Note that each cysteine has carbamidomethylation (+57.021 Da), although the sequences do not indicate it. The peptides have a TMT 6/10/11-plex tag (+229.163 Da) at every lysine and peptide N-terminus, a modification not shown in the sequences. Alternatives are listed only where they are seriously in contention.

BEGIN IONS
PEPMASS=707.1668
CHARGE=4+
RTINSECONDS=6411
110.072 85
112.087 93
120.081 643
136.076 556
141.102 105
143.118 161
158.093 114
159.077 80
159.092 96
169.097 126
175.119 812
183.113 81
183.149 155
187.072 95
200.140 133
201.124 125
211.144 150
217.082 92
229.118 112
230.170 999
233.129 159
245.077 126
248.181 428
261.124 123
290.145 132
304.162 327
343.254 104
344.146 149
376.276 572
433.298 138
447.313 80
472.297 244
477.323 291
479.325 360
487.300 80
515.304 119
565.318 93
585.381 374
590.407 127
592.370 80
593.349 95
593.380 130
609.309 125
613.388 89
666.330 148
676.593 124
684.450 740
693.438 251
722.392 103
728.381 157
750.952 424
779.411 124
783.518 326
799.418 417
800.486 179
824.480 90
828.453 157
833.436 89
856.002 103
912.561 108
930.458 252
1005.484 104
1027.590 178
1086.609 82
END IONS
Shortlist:
1) LEIVVEDAQVDTVIDKIVAAAR (99%)
Elemental formula: C120[13C]8H219N29[15N]2O39; Calculated mass: 2824.6316 Da; Error: +2.3 ppm; Share of listed intensity explained: 43%; Bonds covered: 14 of 21; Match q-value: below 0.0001; Protein match: Nitrogen regulatory protein P-II (glnB, P0A3F4); Position in protein: 61-82; Organism: Synechococcus elongatus; Precursor neutral mass: 2824.638 Da; Order not fixed by the main ion series: A8-Q9, T12-V13, I14-D15, K16-I17, V18-A21
Annotated peaks: 175.119 -> y1+ | 487.300 -> y5+ | 479.325 -> y7++ | 593.380 -> y9++ | 693.438 -> y11++ | 750.952 -> y12++ | 800.486 -> y13++ | 343.254 -> b1+ | 472.297 -> b2+ | 585.381 -> b3+ | 684.450 -> b4+ | 783.518 -> b5+ | 912.561 -> b6+ | 1027.590 -> b7+ | 158.093 -> y1-NH3+ | 856.002 -> y14-NH3++ | 344.146 -> int(VED) | 112.087 -> imm R-NH3 | 230.170 -> cleaved tag

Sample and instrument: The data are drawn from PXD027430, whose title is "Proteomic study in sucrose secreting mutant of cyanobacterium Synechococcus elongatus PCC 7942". The biological material was derived from Synechococcus elongatus PCC 7942 = FACHB-805. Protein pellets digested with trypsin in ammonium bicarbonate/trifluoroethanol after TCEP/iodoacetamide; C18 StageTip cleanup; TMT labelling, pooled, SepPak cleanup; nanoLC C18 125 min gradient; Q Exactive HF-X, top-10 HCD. Recorded for this sample: strain: PCC 7942. Enzyme used for proteolysis: trypsin.